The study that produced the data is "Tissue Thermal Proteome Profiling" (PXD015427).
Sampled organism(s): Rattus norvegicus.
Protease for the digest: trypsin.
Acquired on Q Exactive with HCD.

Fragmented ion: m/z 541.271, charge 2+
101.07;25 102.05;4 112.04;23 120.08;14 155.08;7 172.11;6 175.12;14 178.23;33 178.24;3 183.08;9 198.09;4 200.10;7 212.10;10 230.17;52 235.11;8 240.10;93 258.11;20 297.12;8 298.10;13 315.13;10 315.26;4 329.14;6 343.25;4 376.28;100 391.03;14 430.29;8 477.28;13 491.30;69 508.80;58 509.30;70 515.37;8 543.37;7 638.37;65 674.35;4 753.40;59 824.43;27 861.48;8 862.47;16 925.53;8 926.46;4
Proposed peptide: [Acetyl]-SQADFDK[TMT6plex], probability 99%
PTMs: acetylation on the N-terminus and a TMT 6/10/11-plex tag on K7
Elemental formula: C44[13C]4H73N10[15N]O17
Theoretical neutral mass: 1080.5290 Da
Intensity explained: 61%
Bond coverage: 5 of 6
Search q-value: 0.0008
Source protein: Acyl-CoA-binding protein (Dbi, P11030)
Location: 2-8
Taxon: Rattus norvegicus
Interpreted peaks: 101.07 Imm-Q; 102.05 a(1); 120.08 Imm-F; 172.11 int QA-CO; 200.10 int QA; 230.17 cleaved tag; 240.10 b(2)-H2O; 258.11 b(2); 315.13 int QAD; 329.14 b(3); 376.28 y(1); 491.30 y(2); 638.37 y(3); 753.40 y(4); 824.43 y(5)